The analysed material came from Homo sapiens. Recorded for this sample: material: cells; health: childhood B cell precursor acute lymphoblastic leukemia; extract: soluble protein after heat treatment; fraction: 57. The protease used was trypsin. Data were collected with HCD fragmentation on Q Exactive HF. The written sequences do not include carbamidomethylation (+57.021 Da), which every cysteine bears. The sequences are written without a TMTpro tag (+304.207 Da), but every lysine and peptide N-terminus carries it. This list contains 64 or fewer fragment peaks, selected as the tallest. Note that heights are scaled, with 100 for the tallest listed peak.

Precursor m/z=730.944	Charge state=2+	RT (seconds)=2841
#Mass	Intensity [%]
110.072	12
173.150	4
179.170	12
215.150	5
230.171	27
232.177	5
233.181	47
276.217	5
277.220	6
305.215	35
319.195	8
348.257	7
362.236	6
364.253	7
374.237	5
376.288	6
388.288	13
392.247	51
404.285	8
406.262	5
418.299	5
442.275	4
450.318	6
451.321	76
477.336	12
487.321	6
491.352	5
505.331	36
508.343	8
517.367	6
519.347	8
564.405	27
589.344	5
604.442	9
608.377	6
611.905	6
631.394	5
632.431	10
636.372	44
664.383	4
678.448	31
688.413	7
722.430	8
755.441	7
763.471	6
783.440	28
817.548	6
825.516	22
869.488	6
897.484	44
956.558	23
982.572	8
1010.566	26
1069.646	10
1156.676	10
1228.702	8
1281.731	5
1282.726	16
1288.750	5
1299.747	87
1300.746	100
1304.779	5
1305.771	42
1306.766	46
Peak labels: 305.215 whole tag; 364.253 a1; 392.247 b1; 451.321 y1; 477.336 a2; 487.321 b2-H2O; 505.331 b2; 564.405 y2; 608.377 a3; 636.372 b3; 678.448 y3; 722.430 precursor-NH3^2; 755.441 a4; 783.440 b4; 825.516 y4; 869.488 a5; 897.484 b5; 956.558 y5; 982.572 a6; 1010.566 b6; 1069.646 y6
Candidate: SIMFNLK - tentative; else SLMFNLK - tentative